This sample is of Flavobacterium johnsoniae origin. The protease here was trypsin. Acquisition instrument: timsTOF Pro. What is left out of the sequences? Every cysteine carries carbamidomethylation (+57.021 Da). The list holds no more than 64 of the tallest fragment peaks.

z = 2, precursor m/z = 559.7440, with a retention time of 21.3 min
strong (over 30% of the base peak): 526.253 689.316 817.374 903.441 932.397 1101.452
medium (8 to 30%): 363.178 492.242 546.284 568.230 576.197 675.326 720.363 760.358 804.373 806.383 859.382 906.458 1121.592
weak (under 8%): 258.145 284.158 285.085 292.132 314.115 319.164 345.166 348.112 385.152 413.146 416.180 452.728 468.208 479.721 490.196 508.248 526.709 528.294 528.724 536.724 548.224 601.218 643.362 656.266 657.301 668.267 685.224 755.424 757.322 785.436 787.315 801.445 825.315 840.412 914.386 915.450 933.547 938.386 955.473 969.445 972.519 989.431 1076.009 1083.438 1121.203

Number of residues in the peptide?
Number of residues: 9.

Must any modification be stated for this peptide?
No, none.

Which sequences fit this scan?
  WDGAYYSEK, 99%

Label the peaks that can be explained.
258.15 is y2-H2O; 292.13 is internal GAY; 345.17 is y5++; 508.25 is y4-H2O; 526.25 is y4; 689.32 is y5; 760.36 is y6; 817.37 is y7; 825.32 is b7-H2O; 914.39 is y8-H2O; 932.40 is y8

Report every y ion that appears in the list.
y4, y5, y6, y7 and y8.

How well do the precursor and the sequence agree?
We calculate m/z 559.7431, so the error is +1.6 ppm.